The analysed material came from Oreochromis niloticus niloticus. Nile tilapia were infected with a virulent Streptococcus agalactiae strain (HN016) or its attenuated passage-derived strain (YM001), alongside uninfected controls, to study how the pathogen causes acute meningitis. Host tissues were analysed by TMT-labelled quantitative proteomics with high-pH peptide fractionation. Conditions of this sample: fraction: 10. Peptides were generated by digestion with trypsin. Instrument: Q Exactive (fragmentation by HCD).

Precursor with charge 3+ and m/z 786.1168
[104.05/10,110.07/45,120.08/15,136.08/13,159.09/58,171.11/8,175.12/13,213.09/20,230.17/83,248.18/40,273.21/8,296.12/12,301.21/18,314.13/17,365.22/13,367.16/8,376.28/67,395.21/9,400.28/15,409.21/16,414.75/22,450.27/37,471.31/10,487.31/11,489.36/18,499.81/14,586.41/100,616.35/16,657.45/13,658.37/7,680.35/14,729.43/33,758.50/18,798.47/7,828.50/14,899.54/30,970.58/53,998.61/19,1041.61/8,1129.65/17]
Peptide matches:
1. (tmt)-KEELVAVMWAPDTAPIK(tmt) (65%)
2. K(tmt)EELVAVMWAPDTAPIK(tmt) (30%)
Localization is not certain.
Source protein: Cofilin 1 (non-muscle), like (cfl1l, I3JUP2)
Organism: Oreochromis niloticus
Observed mass: 2355.329 Da
Ions assigned for the leading candidate:
y_1: 376.28
y_2: 489.36
y_3: 586.41
y_4: 657.45
y_5: 758.50
y_7: 970.58
y_8: 1041.61
b_2: 487.31
b_3: 616.35
b_4: 729.43
b_4++: 365.22
b_5: 828.50
b_5++: 414.75
b_6: 899.54
b_6++: 450.27
b_7: 998.61
b_7++: 499.81
b_8: 1129.65
b_9++: 658.37
int VA: 171.11
int PD: 213.09
int PDT-H2O: 296.12
int PDT: 314.13
M immonium: 104.05
W immonium: 159.09
intact tag: 230.17